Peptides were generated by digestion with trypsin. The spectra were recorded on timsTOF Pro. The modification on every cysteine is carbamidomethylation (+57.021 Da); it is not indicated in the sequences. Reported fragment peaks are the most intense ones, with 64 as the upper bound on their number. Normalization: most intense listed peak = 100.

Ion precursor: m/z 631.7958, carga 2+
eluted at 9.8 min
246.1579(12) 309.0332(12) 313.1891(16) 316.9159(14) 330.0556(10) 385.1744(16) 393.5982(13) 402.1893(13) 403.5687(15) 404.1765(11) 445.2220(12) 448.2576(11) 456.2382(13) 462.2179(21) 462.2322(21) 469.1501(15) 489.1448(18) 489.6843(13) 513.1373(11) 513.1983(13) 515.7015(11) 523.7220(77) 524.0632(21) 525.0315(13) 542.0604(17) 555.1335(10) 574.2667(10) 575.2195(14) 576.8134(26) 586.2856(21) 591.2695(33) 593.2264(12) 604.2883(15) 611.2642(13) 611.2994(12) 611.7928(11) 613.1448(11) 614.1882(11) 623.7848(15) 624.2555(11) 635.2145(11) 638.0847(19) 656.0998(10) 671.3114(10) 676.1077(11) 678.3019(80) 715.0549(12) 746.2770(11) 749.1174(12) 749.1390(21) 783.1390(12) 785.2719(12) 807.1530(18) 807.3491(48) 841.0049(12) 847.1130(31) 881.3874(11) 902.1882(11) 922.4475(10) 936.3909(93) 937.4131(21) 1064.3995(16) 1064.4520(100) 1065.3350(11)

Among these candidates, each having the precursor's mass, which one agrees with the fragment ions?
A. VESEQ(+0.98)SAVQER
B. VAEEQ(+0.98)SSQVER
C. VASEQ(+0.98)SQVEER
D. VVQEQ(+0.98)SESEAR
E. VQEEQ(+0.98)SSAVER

(D)
b and y ions matched: 0 for A, 0 for B, 0 for C, 9 for D and 0 for E.

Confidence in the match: 0.99
Matched peaks:
246.1579 → y2
404.1765 → y7^2+
456.2382 → b4
462.2322 → y4
523.7220 → y9-H2O^2+
591.2695 → y5
678.3019 → y6
807.3491 → y7
936.3909 → y8
1064.4520 → y9